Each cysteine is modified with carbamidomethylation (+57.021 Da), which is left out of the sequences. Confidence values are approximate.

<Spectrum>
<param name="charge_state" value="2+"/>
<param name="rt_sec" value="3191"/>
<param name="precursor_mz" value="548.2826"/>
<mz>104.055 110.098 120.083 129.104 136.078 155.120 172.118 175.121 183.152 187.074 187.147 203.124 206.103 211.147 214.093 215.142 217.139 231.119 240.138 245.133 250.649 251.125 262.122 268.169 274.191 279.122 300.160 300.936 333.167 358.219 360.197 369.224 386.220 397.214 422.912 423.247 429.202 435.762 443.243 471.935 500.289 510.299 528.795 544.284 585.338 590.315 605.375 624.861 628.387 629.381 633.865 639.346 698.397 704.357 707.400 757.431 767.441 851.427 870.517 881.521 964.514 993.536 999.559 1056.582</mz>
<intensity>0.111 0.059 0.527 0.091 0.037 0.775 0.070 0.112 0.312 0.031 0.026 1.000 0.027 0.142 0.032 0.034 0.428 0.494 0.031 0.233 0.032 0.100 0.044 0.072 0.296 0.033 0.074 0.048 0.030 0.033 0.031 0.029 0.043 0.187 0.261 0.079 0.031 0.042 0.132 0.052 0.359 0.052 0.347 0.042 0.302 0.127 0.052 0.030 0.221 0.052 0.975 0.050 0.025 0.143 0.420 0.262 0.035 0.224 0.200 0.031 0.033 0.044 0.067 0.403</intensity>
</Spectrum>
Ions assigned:
- y1 +R, 175.121
- y3 +PN, 386.220
- y4 +G, 443.243
- y5 +F, 590.315
- y6 +N, 704.357
- y7 +F, 851.427
- y8 +L, 964.514
- b2 +ML, 245.133
- a2, 217.139
- immonium M, 104.055
- immonium F, 120.083
Potential peptides: {"MLFNFGPNR": "high"}
Formula: C50H74N14O12S
Monoisotopic mass: 1094.5331 Da
Explained intensity: 20%
Bond coverage: 7 of 8
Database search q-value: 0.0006
Protein: DUF3899 domain-containing protein (BTBSAS_40121, A0A1D2KE01)
Location: 66-74
Measured neutral mass: 1094.551 Da
Probable second peptide in the scan: VMFPLGEIEKPEVR, charge 3, m/z 548.64; its peaks: b2 231.119, y2 274.191, y4 500.289, y5 628.387, y6 757.431, y7 870.517, y8 999.559, y9 1056.582

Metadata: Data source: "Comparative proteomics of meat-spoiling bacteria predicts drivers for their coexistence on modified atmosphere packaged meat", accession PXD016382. Experimental condition: material: bacterial cells; medium: meat simulation medium; time: exponential growth phase. Digestion protease: trypsin. Instrument: Q Exactive HF-X; fragmentation: HCD.